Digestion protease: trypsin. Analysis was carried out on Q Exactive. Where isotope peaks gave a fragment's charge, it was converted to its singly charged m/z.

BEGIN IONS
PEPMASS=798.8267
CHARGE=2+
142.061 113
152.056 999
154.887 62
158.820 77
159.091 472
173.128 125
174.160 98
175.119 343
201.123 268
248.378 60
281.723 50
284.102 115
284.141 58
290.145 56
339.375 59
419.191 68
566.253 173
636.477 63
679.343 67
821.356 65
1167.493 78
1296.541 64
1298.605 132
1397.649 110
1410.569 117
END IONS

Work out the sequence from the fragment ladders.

With m/z 798.8267 and charge 2+, the precursor has a neutral mass of 1595.639 Da.

y ladder (C-terminus first), start = water + proton (19.018):
y1 175.119: +156.101 = R
y2 290.145: +115.026 = D
y3 419.191: +129.046 = E
y4 566.253: +147.062 = F
y5 679.343: +113.090 = L/I
y ion 1167.493: +488.150 = an unassigned stretch
y ion 1296.541: +129.048 = E
y ion 1410.569: +114.028 = N
From the last y ion to the whole peptide (MH+): 186.08 = W

Result: WNE[488.150]LFEDR, incomplete where a mass is shown. L is written for L/I.

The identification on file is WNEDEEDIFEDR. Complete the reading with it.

DEED accounts for the 488.150 gap (calc. 488.139).
Its calculated mass is 1595.638 Da, and the precursor gives 1595.639.

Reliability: almost certain
Interpreted peaks:
W immonium 159.091
y1 175.119
b2-NH3 284.102
y2 290.145
y3 419.191
y4 566.253
y5 679.343
y9 1167.493
y10 1296.541
y11 1410.569